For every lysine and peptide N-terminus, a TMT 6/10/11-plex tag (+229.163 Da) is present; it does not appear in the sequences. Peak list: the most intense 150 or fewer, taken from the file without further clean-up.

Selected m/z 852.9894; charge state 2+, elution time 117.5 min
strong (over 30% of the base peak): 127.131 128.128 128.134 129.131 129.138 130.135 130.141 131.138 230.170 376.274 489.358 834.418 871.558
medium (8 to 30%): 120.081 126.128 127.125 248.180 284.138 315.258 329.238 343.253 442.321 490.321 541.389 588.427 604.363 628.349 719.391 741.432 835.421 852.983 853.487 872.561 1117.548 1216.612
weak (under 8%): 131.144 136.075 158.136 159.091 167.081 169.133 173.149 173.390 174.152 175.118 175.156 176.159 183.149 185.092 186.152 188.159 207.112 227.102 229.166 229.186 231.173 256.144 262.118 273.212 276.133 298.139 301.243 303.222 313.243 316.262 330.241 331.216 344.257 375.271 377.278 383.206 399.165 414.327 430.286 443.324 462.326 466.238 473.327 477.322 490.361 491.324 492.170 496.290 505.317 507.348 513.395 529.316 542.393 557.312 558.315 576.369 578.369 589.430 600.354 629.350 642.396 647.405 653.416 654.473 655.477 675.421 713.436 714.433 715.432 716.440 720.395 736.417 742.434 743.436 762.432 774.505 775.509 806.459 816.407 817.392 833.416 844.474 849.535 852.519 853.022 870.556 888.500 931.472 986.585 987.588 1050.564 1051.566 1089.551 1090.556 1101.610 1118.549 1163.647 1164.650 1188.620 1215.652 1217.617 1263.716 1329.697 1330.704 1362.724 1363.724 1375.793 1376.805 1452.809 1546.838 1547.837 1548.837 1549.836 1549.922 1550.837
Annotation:
376.274	y1+ +K
489.358	y2+ +L
588.427	y3+ +V
774.505	y4+ +W
871.558	y5+ +P
986.585	y6+ +D
1101.610	y7+ +D
1215.652	y8+ +N
1362.724	y9+ +F
343.253	b1+ +I
490.321	b2+ +F
604.363	b3+ +N
719.391	b4+ +D
834.418	b5+ +D
931.472	b6+ +P
1117.548	b7+ +W
1216.612	b8+ +V
1329.697	b9+ +L
816.407	b5-H2O+
817.392	b5-NH3+
315.258	a1+
462.326	a2+
576.369	a3+
1089.551	a7+
1188.620	a8+
844.474	prec-NH3++
852.983	prec++
256.144	int PW-CO
262.118	int FN
284.138	int PW
383.206	int PWV
399.165	int DPW
492.170	int FNDD
496.290	int PWVL
120.081	imm F
159.091	imm W
230.170	cleaved tag
126.128	reporter
127.125	reporter
127.131	reporter
128.128	reporter
128.134	reporter
129.131	reporter
129.138	reporter
130.135	reporter
130.141	reporter
131.138	reporter
131.144	reporter
231.173	cleaved tag isotope
316.262	a1+ isotope
344.257	b1+ isotope
377.278	y1+ isotope
490.361	y2+ isotope
491.324	b2+ isotope
589.430	y3+ isotope
720.395	b4+ isotope
775.509	y4+ isotope
835.421	b5+ isotope
853.487	prec++ isotope
872.561	y5+ isotope
987.588	y6+ isotope
1090.556	a7+ isotope
1118.549	b7+ isotope
1217.617	b8+ isotope
1330.704	b9+ isotope
1363.724	y9+ isotope
Best candidate: IFNDDPWVLK
Certainty: 99%
Modifications: only the fixed ones
Monoisotopic mass: 1703.9652 Da
Error: -0.6 ppm
Cleavages seen: 9 of 9
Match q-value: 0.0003
Neutral mass: 1703.964 Da

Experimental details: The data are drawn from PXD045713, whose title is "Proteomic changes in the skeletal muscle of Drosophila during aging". Sample: Drosophila melanogaster. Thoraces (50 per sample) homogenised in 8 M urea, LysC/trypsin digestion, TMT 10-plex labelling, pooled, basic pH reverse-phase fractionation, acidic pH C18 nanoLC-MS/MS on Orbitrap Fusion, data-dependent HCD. The sample: run type: fraction series; strain: w1118; material: thorax (skeletal muscle), male; mixed conditions: age 1 week and 8 weeks; fraction: 3. Enzymatic digestion was performed using trypsin. Which instrument and fragmentation? Orbitrap Fusion and HCD.